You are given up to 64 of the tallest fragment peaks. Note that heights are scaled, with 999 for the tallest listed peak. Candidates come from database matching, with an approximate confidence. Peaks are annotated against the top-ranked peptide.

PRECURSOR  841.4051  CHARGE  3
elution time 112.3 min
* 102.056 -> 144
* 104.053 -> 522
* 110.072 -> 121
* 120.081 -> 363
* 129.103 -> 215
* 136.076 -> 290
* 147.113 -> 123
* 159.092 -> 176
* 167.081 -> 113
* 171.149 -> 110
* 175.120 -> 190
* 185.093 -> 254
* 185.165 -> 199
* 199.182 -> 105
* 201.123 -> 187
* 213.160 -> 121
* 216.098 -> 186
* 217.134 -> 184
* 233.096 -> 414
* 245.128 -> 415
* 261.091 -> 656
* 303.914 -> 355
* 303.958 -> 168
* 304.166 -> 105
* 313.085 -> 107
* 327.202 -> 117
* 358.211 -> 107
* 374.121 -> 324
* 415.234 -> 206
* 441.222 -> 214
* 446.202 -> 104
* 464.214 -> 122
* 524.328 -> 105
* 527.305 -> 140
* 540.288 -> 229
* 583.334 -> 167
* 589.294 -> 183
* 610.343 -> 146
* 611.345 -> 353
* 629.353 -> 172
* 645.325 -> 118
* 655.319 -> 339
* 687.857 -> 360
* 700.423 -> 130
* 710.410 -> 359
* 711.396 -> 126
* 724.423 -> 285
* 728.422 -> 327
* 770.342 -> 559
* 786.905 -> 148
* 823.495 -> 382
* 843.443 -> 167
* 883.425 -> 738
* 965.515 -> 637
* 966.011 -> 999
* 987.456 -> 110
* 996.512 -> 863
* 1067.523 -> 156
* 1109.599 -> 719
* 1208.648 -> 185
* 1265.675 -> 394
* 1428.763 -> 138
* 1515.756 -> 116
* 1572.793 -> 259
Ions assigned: 966.011 = y17++ iso1, 996.512 = y8+, 883.425 = y7+, 1109.599 = y9+, 261.091 = b2+, 965.515 = y17++, 770.342 = y6+, 104.053 = imm. M, 245.128 = int PF, 233.096 = a2+, 1265.675 = y11+, 120.081 = imm. F, 655.319 = y5+, 374.121 = b3-H2O+, 136.076 = imm. Y, 1572.793 = y14+, 540.288 = y4+, 441.222 = y3+, 415.234 = int PFLG, 185.165 = int VI-CO, 175.120 = y1+, 1208.648 = y10+, 217.134 = int PF-CO, 843.443 = y15++, 786.905 = y14++, 102.056 = a1+, 1428.763 = y12+, 213.160 = int VI, 110.072 = imm. H, 1515.756 = y13+, 358.211 = int PFL, 304.166 = y2+, 446.202 = int SNPF
Peptide: EMMSNPFLGSYGVIILDDVHER, 0.99
Modified residues: none | Precursor error: -1.8 ppm | Matched intensity: 65% | Bonds covered: 17 of 21 | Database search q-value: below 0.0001 | Protein: Putative pre-mRNA-splicing factor ATP-dependent RNA helicase DHX32 (Dhx32, Q8BZS9) | Precursor neutral mass: 2521.193 Da | Order not shown by the fragments: E1-M2, M3-N5, P6-F7

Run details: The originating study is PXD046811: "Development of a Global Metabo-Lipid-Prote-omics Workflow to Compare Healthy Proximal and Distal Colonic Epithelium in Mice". The sample comes from Mus musculus. Experimental condition: genotype: wild type; health: healthy. Digested with trypsin. Acquisition details: instrument Q Exactive HF-X, fragmentation HCD.